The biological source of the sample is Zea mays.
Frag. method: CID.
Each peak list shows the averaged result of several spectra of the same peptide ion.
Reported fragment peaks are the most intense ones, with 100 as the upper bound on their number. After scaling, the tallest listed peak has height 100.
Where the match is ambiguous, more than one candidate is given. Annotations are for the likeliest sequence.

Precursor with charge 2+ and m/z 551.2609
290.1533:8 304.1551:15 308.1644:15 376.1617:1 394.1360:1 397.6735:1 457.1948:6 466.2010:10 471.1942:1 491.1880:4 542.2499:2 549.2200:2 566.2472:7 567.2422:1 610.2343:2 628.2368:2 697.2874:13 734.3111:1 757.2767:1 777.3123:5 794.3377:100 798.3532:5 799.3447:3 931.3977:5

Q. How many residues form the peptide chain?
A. It contains 9 residues.

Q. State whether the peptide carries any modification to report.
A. No, nothing to report.

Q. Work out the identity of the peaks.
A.
304.1551 → y2
566.2472 → y4
697.2874 → y5
794.3377 → y6
397.6735 → y6 2+
931.3977 → y7
466.2010 → y7 2+
308.1644 → b3
798.3532 → b7
549.2200 → y4-NH3
777.3123 → y6-NH3
457.1948 → y7-H2O 2+
290.1533 → b3-H2O
542.2499 → precursor-H2O 2+
376.1617 → int. PMF
394.1360 → int. MFD
491.1880 → int. PMFD
567.2422 → y4 iso1
799.3447 → b7 iso1

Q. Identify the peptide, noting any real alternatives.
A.
1) GLHPMFDER, 0.99

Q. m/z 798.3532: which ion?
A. The ion observed at m/z 798.3532 is b7. It represents the first 7 residues (GLHPMFD), charge 1+.

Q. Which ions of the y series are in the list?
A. y2, y4, y5, y6 and y7.